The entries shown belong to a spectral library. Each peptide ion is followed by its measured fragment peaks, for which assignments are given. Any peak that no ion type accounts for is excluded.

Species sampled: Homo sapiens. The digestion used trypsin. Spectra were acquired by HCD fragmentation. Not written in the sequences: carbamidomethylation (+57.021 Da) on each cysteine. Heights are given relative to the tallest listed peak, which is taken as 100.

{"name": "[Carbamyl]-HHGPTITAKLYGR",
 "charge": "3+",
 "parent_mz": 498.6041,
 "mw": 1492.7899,
 "masses": [921.548,808.462,707.415,657.367,636.380,589.332,588.835,508.285,493.261,492.926,438.579,395.202,318.694,318.129,232.140,200.139,195.087,181.072,175.118,158.092,155.080,153.076,136.075,110.071],
 "heights": [7,51,31,6,39,11,9,83,6,6,11,53,6,6,7,10,18,23,60,6,6,20,34,100],
 "annotation": ["y8","y7","y6","y12²⁺","y5","y11²⁺ M+1","y11²⁺","y4","p-NH3³⁺ M+1","p-NH3³⁺","y12³⁺","y3","y5²⁺","b2","y2","internal AK","internal HG","b1","y1","y1-NH3","internal GP","a1","immonium Y","immonium H"]}
Confidence: 99%

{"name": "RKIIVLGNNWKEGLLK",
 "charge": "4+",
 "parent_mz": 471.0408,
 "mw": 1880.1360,
 "masses": [1194.702,1158.623,1141.596,1008.628,987.556,873.519,811.983,811.478,754.937,742.434,723.523,687.441,685.891,677.383,636.359,627.848,610.440,582.444,579.817,571.305,559.346,551.306,542.797,541.334,511.372,504.819,494.285,485.772,483.376,437.261,430.302,428.250,424.576,399.198,398.287,380.276,370.292,305.723,300.155,286.114,285.202,268.176,260.197,256.189,227.175,213.160,199.647,199.180,190.642,185.165,172.072,171.113,159.092,147.113,130.086,129.102],
 "heights": [2,15,10,4,11,15,8,5,12,2,5,33,29,8,100,18,25,18,92,13,29,12,4,15,43,6,8,2,34,2,20,7,2,5,40,5,37,5,6,5,21,5,22,13,5,13,7,6,22,31,6,4,23,37,30,37],
 "annotation": ["b10","y10","y10-NH3","b9","y8","y7","b14²⁺ M+1","b14²⁺","b13²⁺","y13²⁺","b6","y6","y12²⁺","y12-NH3²⁺","y11²⁺","y11-NH3²⁺","b5","a5","y10²⁺","y10-NH3²⁺","y5","y9²⁺","y9-NH3²⁺","y5-H2O","b4","b9²⁺","y8²⁺","y8-NH3²⁺","a4","y7²⁺","y4","internal KEGL","y11³⁺","internal LGNN","b3","b3-H2O","a3","b5²⁺","internal EGL","internal GNN","b2","b2-NH3","y2","b4²⁺","internal II","internal IV","b3²⁺","internal II-CO","b3-H2O²⁺","internal IV-CO","internal GN","internal LG","immonium W","y1","y1-NH3","y1-H2O"]}
Confidence: 99%